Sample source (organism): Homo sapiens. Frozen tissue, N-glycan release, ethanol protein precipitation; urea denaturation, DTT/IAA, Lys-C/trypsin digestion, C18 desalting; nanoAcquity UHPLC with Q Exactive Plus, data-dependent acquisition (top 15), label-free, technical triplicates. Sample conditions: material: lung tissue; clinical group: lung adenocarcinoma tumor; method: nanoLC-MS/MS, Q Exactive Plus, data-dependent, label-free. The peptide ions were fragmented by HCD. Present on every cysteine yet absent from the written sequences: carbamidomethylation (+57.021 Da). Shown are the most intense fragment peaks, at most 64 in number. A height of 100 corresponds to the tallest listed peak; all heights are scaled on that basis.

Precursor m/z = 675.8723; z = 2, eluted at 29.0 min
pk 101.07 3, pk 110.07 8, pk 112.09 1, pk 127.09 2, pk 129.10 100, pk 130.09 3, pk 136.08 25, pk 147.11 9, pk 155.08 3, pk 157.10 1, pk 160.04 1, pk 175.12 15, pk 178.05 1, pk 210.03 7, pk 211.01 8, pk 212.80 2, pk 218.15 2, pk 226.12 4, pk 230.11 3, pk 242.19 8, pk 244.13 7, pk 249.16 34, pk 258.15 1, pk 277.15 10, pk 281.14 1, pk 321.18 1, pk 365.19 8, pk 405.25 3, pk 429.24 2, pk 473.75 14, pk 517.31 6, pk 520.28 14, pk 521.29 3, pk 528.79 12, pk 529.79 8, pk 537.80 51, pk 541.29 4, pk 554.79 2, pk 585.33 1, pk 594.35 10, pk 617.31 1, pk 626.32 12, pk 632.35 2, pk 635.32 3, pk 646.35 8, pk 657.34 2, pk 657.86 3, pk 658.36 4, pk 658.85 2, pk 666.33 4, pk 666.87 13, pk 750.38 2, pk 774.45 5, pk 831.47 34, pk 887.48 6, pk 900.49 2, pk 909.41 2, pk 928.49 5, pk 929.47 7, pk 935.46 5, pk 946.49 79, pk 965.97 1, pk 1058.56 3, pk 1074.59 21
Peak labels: y1 +R = 175.12 | y4 +TLQ = 517.31 | y5 +E = 646.35 | y6 +K = 774.45 | y7 +G = 831.47 | y8 +N[+0.9840] = 946.49 | y8(2+) = 473.75 | y9 +K = 1074.59 | y9(2+) = 537.80 | y10(2+) +L = 594.35 | b2 +YL = 277.15 | b3 +K = 405.25 | b4 +N[+0.9840] = 520.28 | y8-H2O = 928.49 | y8-NH3 = 929.47 | y9-H2O(2+) = 528.79 | y10-H2O(2+) = 585.33 | a2 = 249.16 | internal LK = 242.19 | internal KN[+0.9840] = 244.13 | internal KE = 258.15 | internal KN[+0.9840]GK = 429.24 | imm(Q) = 101.07 | imm(R-NH3) = 112.09 | imm(Y) = 136.08
Peptide: YLKN[+0.9840]GKETLQR (99%)
Modified residues: deamidation on N4; Mass error: -0.2 ppm; Matched intensity: 60%; Precursor neutral mass: 1349.730 Da